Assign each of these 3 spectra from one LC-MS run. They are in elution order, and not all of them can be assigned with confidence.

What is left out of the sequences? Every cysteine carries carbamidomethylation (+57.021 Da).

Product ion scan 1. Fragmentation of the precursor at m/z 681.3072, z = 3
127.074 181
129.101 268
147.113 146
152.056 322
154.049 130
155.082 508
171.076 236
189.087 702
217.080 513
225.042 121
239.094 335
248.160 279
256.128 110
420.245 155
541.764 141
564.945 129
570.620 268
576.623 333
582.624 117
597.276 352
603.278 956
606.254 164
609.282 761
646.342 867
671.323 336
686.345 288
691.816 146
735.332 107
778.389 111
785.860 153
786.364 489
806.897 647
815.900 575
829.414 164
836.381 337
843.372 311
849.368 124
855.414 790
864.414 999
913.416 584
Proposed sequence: SEPGTTSTQRPSS[Phospho]PETATK, 75% or SEPGTTSTQRPS[Phospho]SPETATK, 15% or SEPGTTST[Phospho]QRPSSPETATK, 5%
The fragments leave the site open.
Peak assignments (best match): 147.113: y1+, 248.160: y2+, 420.245: y4+, 646.342: y6+, 691.816: y12++, 735.332: y13++, 785.860: y14++, 836.381: y15++, 913.416: y17++, 609.282: y17+++, 217.080: b2+, 129.101: y1-H2O+, 686.345: y13-H3PO4++, 815.900: y16-H3PO4++, 189.087: a2+, 256.128: int PGT

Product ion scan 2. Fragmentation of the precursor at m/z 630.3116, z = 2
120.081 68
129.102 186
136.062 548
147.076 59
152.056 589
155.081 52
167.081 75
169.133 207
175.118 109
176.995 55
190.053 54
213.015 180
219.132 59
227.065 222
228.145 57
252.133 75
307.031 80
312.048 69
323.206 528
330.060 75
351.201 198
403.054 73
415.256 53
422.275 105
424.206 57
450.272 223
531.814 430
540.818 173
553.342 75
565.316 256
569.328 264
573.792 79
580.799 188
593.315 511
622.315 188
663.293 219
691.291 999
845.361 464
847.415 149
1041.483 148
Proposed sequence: RAS[Phospho]AGPAPGPVVT, 25%
Peak assignments: 219.132: y2+, 415.256: y4+, 569.328: y6+, 228.145: b2+, 691.291: b7+, 845.361: b9+, 1041.483: b11+, 593.315: b7-H3PO4+, 663.293: a7+, 252.133: int PGP, 351.201: int PGPV, 450.272: int PGPVV

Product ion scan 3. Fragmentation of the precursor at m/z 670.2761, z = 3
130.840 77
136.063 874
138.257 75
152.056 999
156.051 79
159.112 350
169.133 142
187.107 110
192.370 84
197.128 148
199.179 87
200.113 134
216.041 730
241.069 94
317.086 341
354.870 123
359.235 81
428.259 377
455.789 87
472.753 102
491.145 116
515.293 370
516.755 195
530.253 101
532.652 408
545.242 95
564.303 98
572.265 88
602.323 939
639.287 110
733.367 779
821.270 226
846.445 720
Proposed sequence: TCGGDSDQY[Phospho]VLMSSPVGR, 90%
PTMs: phosphorylation on Y9 | Chemical formula: C78H126N23O33PS2 | Bond coverage: 6 of 17 | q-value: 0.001
Peak assignments: 428.259: y4+, 515.293: y5+, 602.323: y6+, 733.367: y7+, 846.445: y8+, 821.270: b8+, 216.041: immonium Y(ph)

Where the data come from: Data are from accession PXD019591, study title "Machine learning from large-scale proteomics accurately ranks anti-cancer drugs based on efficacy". Source organism: Homo sapiens. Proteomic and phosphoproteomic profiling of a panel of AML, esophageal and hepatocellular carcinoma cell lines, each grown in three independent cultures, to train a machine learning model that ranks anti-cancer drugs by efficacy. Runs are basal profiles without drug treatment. Sample conditions: material: cancer cell line. The digestion used trypsin. Data acquired on Q Exactive Plus.